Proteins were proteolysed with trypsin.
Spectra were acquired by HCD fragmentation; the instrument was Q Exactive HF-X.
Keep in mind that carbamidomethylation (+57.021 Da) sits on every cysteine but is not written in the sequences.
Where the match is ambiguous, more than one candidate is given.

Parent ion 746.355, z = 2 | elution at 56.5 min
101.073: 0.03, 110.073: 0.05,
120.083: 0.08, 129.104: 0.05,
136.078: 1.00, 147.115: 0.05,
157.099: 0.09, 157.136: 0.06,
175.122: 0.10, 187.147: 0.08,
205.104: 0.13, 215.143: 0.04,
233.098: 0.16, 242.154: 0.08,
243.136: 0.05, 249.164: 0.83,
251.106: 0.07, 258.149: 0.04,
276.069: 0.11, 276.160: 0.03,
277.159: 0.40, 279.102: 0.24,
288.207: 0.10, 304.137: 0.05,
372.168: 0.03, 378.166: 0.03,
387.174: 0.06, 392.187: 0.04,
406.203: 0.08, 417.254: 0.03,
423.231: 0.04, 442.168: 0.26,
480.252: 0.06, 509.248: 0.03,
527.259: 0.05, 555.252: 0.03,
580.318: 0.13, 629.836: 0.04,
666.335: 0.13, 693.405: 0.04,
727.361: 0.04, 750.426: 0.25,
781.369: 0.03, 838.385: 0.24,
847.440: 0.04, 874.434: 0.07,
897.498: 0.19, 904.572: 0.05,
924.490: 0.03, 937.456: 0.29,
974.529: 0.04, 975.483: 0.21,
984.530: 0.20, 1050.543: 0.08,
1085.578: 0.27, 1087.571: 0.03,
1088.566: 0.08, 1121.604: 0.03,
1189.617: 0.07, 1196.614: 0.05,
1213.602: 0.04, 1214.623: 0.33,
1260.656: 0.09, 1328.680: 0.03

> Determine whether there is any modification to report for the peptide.
None to report.

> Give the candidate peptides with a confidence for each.
YDYIVGDWGFEK (confident, 99%)

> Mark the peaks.
y1 +K 147.115
y2 +E 276.160
y3 +F 423.231
y4 +G 480.252
y5 +W 666.335
y6 +D 781.369
y7 +G 838.385
y8 +V 937.456
y9 +I 1050.543
y10 +Y 1213.602
b2 +YD 279.102
b3 +Y 442.168
b4 +I 555.252
y1-H2O 129.104
y2-H2O 258.149
y3-NH3 406.203
a2 251.106
a4 527.259
internal-DYI 392.187
F immonium 120.083
Y immonium 136.078
Looks chimeric with: TMATITFQNYFR [z=2] - y1 175.122, b2 233.098, b3 304.137, y5 727.361, y6 874.434, y7 975.483, y8 1088.566, y9 1189.617, y10 1260.656